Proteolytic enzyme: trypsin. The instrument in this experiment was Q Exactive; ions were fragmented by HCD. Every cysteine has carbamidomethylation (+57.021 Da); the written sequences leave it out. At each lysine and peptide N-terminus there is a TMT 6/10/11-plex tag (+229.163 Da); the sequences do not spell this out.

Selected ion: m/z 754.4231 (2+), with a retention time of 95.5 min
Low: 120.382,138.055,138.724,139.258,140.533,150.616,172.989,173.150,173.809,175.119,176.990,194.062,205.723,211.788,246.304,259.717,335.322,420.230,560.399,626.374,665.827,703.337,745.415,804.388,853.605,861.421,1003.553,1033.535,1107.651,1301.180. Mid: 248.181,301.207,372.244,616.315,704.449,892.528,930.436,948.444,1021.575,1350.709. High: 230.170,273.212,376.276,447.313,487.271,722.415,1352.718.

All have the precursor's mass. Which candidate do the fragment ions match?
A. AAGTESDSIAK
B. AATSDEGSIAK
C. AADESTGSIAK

Choose C, AADESTGSIAK.

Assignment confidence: confident
What each peak is: 230.170: whole tag, 273.212: a1, 301.207: b1, 372.244: b2, 376.276: y1, 447.313: y2, 487.271: b3, 560.399: y3, 616.315: b4, 703.337: b5, 704.449: y5, 745.415: prec-H2O²⁺, 804.388: b6, 861.421: b7, 892.528: y7, 930.436: b8-H2O, 948.444: b8, 1003.553: y8-H2O, 1021.575: y8